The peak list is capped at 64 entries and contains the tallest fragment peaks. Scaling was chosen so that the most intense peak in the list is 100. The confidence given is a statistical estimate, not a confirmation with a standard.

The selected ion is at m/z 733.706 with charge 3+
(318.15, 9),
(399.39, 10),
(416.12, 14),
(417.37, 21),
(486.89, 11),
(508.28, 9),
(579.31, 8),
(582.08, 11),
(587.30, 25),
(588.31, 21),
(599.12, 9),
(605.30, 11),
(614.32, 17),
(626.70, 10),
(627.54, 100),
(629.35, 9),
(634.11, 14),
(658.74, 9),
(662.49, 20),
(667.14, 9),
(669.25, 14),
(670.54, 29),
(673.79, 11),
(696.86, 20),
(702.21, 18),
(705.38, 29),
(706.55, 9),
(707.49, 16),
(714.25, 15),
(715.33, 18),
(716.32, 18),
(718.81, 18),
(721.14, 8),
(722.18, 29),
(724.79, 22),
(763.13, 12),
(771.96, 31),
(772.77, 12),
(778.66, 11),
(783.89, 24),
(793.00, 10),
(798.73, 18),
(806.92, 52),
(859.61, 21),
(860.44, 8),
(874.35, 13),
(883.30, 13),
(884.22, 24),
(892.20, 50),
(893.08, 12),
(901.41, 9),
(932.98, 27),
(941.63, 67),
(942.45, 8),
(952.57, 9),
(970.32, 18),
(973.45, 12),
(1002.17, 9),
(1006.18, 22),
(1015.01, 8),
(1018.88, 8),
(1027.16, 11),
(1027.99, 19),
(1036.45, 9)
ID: STNIW[Dioxidation]IDHLDLSNAGIVGNK - good, 85%
Formula: C95H151N27O33
Monoisotopic mass: 2198.0968 Da
Explained intensity: 30%
Bonds covered: 9 of 19
Observed mass: 2198.096 Da
Residues the ladder does not order: S1-T2, N3-I4, W5-D10, S12-A14, G15-I16
Fragment annotation: y3 = 318.15, b4 = 416.12, y4 = 417.37, y10²⁺ = 486.89, y6 = 587.30, b10²⁺ = 614.32, b14²⁺ = 806.92, y9 = 859.61, y9 M+1 = 860.44, b16²⁺ = 892.20, b17²⁺ = 941.63, b18²⁺ = 970.32, y18²⁺ = 1006.18, b19²⁺ = 1027.16

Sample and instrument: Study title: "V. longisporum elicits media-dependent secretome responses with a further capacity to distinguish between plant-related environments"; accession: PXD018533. Taxon: Verticillium longisporum. Sample details: strain: Vl43; material: culture supernatant (exoproteome); medium: simulated xylem medium; time: 4 days in test medium after 4 days pre-culture. Digestion: trypsin. Acquired on LTQ Orbitrap Velos with CID. The fragment scans are low resolution (about ±0.5 m/z).